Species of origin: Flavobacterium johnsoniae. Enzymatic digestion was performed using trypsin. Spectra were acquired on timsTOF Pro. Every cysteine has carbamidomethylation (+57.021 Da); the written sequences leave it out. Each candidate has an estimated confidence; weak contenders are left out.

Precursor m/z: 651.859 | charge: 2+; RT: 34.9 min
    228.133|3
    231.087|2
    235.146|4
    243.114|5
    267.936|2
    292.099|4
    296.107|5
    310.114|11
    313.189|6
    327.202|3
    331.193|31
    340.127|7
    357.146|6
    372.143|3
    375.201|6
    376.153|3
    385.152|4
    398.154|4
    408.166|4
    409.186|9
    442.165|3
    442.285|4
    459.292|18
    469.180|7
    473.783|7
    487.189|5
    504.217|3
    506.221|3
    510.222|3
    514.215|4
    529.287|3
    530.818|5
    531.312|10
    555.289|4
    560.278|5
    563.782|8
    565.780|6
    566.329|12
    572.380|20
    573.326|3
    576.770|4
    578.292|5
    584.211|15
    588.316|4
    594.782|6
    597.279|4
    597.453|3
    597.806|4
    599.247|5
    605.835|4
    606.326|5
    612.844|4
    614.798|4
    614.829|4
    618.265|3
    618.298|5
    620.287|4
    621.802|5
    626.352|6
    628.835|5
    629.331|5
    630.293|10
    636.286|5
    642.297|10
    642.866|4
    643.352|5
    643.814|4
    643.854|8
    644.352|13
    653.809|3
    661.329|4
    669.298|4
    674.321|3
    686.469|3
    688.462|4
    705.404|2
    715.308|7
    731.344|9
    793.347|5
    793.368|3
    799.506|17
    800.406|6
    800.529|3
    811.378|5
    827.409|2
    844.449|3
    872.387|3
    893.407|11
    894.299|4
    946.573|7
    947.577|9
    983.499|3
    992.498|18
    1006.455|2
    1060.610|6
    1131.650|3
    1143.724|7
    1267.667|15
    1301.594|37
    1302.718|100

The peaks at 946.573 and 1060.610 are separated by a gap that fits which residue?
The residue mass of asparagine (N) is 114.043, which matches the gap of 114.037.

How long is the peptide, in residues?
Peptide length = 12 residues.

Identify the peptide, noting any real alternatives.
GNANFNIIKPSK (99%)

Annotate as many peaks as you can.
  313.189 y3-H2O
  331.193 y3
  340.127 b4-NH3
  357.146 b4
  375.201 internal FNI
  459.292 y4
  473.783 y8++
  487.189 b5-NH3
  504.217 b5
  530.818 y9++
  566.329 y10++
  572.380 y5
  614.829 y11-NH3++
  618.265 b6
  642.866 precursor-H2O++
  643.352 precursor-NH3++
  643.854 precursor-NH3++ M+1
  731.344 b7
  799.506 y7
  827.409 b8-NH3
  946.573 y8
  1060.610 y9
  1131.650 y10
  1302.718 precursor